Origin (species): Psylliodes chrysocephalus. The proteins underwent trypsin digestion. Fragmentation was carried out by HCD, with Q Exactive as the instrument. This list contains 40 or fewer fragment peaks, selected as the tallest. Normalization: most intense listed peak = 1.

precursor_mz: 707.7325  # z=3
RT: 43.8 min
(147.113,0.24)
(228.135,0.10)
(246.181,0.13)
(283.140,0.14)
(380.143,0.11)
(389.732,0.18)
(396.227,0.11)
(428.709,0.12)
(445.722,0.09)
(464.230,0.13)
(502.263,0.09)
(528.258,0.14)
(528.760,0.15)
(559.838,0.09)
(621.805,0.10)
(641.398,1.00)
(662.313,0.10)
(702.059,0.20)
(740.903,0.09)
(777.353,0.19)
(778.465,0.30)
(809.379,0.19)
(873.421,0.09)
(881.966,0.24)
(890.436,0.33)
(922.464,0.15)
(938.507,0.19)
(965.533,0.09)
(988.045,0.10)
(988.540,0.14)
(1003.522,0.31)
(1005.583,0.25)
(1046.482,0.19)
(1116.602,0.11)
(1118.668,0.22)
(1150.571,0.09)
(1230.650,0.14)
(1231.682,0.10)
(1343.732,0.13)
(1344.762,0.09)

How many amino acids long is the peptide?
The peptide is 18 residues long.

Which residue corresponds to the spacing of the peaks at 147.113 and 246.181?
The two peaks differ by 99.068; this matches valine (V), residue mass 99.068.

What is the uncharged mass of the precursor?
It is 2120.176 Da, since (m/z − 1.00728) × 3 gives that value.

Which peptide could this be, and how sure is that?
KNNQYELILNIHPGQIVK
P(correct): 0.99

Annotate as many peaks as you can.
y1+ at 147.113, y2+ at 246.181, y6+ at 641.398, y7++ at 389.732, y9+ at 1005.583, y10+ at 1118.668, y10++ at 559.838, b6+ at 777.353, b7+ at 890.436, b7++ at 445.722, b8+ at 1003.522, b8++ at 502.263, b9+ at 1116.602, b10+ at 1230.650, b11+ at 1343.732, b12++ at 740.903, b15++ at 881.966, b16++ at 938.507, b17++ at 988.045, prec-NH3+++ at 702.059, internal-LN at 228.135, internal-PGQ at 283.140, internal-PGQI at 396.227, b17++ 13C at 988.540

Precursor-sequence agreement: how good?
Expected m/z 707.7320; deviation +0.7 ppm.